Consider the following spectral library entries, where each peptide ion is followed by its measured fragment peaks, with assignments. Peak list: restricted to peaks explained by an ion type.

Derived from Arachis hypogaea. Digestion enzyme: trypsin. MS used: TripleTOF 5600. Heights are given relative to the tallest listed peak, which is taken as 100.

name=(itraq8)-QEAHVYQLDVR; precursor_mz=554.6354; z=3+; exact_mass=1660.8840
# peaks
110.071/100% <imm. H>
136.076/30% <imm. Y>
175.120/33% <y1>
209.101/10% <internal AH>
274.188/87% <y2>
308.171/6% <internal AHV>
357.175/6% <internal QLD>
389.220/9% <y3>
433.265/42% <b1>
435.235/11% <b5^2+>
502.295/9% <y4>
545.277/7% <b2-17>
562.311/35% <b2>
630.355/7% <y5>
633.340/63% <b3>
694.868/8% <b9^2+>
742.415/24% <a4>
770.408/18% <b4>
793.414/27% <y6>
892.499/12% <y7>
1160.600/6% <b7>
Confidence: high, 99%

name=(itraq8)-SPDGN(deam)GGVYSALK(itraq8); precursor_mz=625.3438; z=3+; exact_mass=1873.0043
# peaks
136.076/100% <imm. Y>
392.242/50% <b1>
442.160/8% <internal PDGN(deam)G>
451.318/75% <y1>
499.181/6% <internal PDGN(deam)GG>
564.411/26% <y2>
604.330/18% <b3>
635.427/14% <y3>
661.349/8% <b4>
722.462/10% <y4>
776.387/13% <b5>
862.427/10% <a7>
872.414/8% <b7-18>
885.544/14% <y5>
890.418/45% <b7>
989.468/30% <b8>
Confidence: high, 99%

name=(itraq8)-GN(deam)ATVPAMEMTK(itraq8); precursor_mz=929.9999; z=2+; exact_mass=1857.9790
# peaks
362.238/18% <b1>
451.318/29% <y1>
477.259/100% <b2>
520.297/6% <a3>
548.303/13% <b3>
552.364/12% <y2>
649.344/22% <b4>
683.396/8% <y3>
720.422/9% <a5>
730.418/7% <b5-18>
748.425/38% <b5>
916.502/9% <b7>
921.490/9% <precursor-17^2+>
943.490/9% <y5>
1111.572/24% <y7>
1176.589/9% <b9>
1210.646/8% <y8>
1311.702/10% <y9>
1382.726/10% <y10>
1390.689/7% <b11-18>
Confidence: high, 99%

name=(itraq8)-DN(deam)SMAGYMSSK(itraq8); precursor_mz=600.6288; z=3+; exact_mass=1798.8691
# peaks
104.052/11% <imm. M>
136.075/100% <imm. Y>
305.214/28% <cleaved tag>
420.241/29% <b1>
451.314/52% <y1>
535.261/32% <b2>
538.351/26% <y2>
604.281/14% <b3-18>
607.382/7% <y3-18>
622.305/35% <b3>
625.391/42% <y3>
735.331/10% <b4-18>
753.349/38% <b4>
756.418/10% <y4>
824.373/23% <b5>
881.382/35% <b6>
976.521/6% <y6>
1016.475/16% <a7>
1044.467/16% <b7>
Confidence: high, 99%